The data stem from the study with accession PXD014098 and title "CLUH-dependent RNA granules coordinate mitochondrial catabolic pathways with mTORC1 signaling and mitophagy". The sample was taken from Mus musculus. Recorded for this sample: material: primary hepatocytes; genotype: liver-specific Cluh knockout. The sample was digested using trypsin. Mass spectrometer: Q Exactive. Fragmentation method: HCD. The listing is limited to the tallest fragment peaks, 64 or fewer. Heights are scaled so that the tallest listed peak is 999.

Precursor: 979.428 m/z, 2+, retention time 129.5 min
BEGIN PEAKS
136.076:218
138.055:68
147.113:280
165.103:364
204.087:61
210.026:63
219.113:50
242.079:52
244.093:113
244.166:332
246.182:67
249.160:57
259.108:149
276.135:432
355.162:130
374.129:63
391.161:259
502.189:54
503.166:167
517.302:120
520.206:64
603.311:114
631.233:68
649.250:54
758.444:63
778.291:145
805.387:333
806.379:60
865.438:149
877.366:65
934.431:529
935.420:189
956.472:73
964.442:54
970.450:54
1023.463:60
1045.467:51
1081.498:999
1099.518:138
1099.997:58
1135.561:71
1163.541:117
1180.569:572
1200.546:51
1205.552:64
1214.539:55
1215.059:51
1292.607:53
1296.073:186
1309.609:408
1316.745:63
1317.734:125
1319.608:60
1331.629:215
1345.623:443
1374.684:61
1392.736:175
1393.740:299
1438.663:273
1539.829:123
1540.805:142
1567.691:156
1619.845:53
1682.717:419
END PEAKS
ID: FQDEEEVFEW[+15.9949]NNEVK
ID confidence: probable, 90%
PTMs: oxidation on W10
Formula: C87H120N20O32
Matched intensity: 54%
Backbone bonds with an ion: 11 of 14
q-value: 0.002
Protein: Alpha-aminoadipic semialdehyde dehydrogenase (Aldh7a1, Q9DBF1)
Position in protein: 438-452
Species: Mus musculus
Precursor neutral mass: 1956.841 Da
Fragment annotation:
147.11 y1
246.18 y2
603.31 y5
805.39 y6
934.43 y7
1081.50 y8
1180.57 y9
1309.61 y10
1438.66 y11
1567.69 y12
1682.72 y13
276.14 b2
391.16 b3
520.21 b4
649.25 b5
778.29 b6
877.37 b7
1163.54 y9-17
259.11 b2-17
631.23 b5-18
244.09 internal QD
503.17 internal DEEE